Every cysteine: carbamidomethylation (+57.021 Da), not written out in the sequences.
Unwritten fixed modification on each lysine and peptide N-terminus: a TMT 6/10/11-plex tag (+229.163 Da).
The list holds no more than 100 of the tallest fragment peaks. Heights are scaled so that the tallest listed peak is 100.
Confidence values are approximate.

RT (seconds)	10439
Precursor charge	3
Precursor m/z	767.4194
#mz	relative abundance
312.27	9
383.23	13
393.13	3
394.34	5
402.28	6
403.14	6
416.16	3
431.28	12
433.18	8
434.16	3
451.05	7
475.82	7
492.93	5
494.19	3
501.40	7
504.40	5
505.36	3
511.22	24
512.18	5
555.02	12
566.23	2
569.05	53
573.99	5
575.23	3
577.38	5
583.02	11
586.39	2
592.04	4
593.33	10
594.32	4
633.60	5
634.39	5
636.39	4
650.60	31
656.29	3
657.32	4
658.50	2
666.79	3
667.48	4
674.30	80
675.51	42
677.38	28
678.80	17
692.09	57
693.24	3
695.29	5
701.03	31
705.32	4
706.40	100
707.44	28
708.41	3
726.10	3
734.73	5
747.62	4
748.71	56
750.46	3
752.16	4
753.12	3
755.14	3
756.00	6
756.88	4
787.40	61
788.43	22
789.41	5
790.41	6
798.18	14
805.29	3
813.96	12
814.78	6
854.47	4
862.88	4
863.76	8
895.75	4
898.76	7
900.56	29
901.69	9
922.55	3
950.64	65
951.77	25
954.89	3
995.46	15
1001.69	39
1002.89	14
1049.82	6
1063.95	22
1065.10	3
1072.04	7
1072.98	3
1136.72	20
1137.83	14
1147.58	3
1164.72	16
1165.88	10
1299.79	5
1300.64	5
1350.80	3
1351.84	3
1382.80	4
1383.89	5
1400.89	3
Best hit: YSLLPFWYTLLYQAHR
Chance of being right: 0.99
Molecular formula: C111[13C]4H163N24[15N]O25 | Calculated monoisotopic mass: 2299.2356 Da | Error: +0.3 ppm | Share of listed intensity explained: 73% | Source protein: Neutral alpha-glucosidase AB (GANAB, Q14697) | Location: 705-720
Fragment assignments: 706.40 b4 | 674.30 y5 | 950.64 b6 | 787.40 y6 | 692.09 b9-18^2 | 748.71 b10-18^2 | 569.05 b7^2 | 1001.69 y8 | 650.60 b8^2 | 701.03 b9^2 | 900.56 y7 | 707.44 b4 iso1 | 951.77 b6 iso1 | 511.22 y4 | 1063.95 b15^2 | 788.43 y6 iso1 | 1136.72 b7 | 1164.72 y9 | 995.46 b14^2 | 798.18 y12^2 | 1137.83 b7 iso1 | 1002.89 y8 iso1 | 383.23 y3 | 813.96 b11^2 | 583.02 y9^2 | 593.33 b3 | 1165.88 y9 iso1 | 312.27 y2 | 901.69 y7 iso1 | 501.40 y8^2 | 512.18 y4 iso1 | 1299.79 b8 | 1300.64 b8 iso1 | 594.32 b3 iso1 | 854.47 y13^2 | 1400.89 b9 | 1350.80 y10 | 1351.84 y10 iso1

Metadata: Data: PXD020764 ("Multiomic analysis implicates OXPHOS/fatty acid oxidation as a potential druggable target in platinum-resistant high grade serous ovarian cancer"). The sample material stems from Homo sapiens. Recorded for this sample: material: cells; health: high grade serous ovarian cancer; extract: acetyl-lysine peptide enrichment (acetylome); multiplexed conditions: cell line pairs (platinum-sensitive and resistant), carboplatin 8 h, 24 h or vehicle, plus bridge channel. The proteins had been digested by trypsin. Fragment spectra were generated by CID and measured on Orbitrap Fusion. MS2 resolution: low (0.5 m/z tolerance).